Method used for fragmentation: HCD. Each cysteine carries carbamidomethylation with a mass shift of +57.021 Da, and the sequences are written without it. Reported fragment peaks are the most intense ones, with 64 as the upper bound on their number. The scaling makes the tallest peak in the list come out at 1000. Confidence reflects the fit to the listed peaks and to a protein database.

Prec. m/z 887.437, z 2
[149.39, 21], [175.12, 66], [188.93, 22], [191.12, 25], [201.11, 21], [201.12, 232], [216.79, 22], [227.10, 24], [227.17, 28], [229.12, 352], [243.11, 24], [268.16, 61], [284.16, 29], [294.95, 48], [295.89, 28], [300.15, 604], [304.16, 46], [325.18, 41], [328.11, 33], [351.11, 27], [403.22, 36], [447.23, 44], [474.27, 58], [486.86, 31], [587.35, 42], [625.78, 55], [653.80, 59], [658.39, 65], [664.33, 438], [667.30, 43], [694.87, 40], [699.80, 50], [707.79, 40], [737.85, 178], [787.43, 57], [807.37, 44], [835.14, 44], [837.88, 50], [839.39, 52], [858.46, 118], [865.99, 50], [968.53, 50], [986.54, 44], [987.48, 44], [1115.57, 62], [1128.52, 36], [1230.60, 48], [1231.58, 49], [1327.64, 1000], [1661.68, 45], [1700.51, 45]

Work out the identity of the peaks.
  1327.64 y12
  300.15 b3
  664.33 y12^2
  229.12 b2
  201.12 a2
  737.85 y13^2
  858.46 y8
  175.12 y1
  658.39 y6
  1115.57 y10
  474.27 y4
  787.43 y7
  968.53 y9-H2O
  1230.60 y11
  304.16 y2
  447.23 b4
  986.54 y9
  587.35 y5
  403.22 y3

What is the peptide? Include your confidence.
DIAFPDEQAEALAVER
ID confidence: almost certain, 99%

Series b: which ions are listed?
b2, b3 and b4.

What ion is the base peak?
That peak, m/z 1327.64, is y12: the last 12 residues (PDEQAEALAVER), charge 1+.

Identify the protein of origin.
Lon protease homolog, mitochondrial (LONP1, P36776), residues 944 to 959.

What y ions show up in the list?
y1, y2, y3, y4, y5, y6, y7, y8, y9, y10, y11, y12 and y13.